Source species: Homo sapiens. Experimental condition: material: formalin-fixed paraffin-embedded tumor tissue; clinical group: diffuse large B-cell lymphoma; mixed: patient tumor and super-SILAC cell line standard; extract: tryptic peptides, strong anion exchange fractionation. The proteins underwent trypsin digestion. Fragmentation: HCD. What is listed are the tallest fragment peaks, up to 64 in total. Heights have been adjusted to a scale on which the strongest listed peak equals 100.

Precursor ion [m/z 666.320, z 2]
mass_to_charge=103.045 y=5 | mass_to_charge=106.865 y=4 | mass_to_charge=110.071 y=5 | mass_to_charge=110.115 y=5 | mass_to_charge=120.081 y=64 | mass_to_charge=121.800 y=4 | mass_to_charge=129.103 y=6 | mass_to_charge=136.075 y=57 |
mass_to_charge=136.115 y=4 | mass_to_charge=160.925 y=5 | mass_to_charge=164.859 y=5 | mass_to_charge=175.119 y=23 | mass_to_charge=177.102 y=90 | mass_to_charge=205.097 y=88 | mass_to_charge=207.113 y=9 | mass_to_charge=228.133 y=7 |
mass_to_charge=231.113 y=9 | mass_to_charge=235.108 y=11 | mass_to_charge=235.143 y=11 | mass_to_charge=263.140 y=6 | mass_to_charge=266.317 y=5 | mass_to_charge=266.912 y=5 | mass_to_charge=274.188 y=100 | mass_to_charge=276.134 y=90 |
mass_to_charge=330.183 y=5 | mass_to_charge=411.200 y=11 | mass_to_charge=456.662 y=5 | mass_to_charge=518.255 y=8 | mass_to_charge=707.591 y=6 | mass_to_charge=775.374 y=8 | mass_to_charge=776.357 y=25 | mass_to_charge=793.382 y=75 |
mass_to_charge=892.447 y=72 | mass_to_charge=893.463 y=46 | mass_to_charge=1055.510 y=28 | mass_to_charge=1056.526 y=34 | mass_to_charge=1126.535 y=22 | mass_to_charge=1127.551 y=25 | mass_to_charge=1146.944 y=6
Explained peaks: 175.119: y1, 274.188: y2, 518.255: y4, 793.382: y6, 892.447: y7, 1055.510: y8, 1126.535: y9, 205.097: b2, 276.134: b3, 775.374: y6-H2O, 776.357: y6-NH3, 177.102: a2, 207.113: internal AY-CO, 228.133: internal VQ, 235.108: internal AY, 235.143: internal YV-CO, 263.140: internal YV, 120.081: imm. F, 136.075: imm. Y
Proposed peptide: GFAYVQFEDVR at M+1
Match probability: 90%
Formula: C62H87N15O18; Calculated monoisotopic mass: 1329.6354 Da; Measured neutral mass: 1330.625 Da (M+1 peak)